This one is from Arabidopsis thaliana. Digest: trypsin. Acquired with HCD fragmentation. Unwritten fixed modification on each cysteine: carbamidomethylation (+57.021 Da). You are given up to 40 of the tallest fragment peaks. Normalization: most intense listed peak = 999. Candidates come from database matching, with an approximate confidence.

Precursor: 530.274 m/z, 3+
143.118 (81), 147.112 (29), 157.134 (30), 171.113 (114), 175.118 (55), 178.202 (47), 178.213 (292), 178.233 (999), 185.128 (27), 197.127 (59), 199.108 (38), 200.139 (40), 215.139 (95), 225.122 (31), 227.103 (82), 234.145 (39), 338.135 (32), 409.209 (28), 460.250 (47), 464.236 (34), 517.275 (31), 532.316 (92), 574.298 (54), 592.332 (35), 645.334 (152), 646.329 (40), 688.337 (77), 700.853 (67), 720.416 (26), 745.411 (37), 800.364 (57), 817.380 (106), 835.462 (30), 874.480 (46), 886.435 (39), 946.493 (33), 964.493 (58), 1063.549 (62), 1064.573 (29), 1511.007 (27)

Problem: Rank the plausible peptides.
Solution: VAEPEVEDKKTESK, probability 99%

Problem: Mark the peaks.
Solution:
143.12	a2
147.11	y1
171.11	b2
234.15	y2
464.24	y4
592.33	y5
645.33	y11++
700.85	y12-H2O++
720.42	y6
835.46	y7
946.49	y8-H2O
964.49	y8
1063.55	y9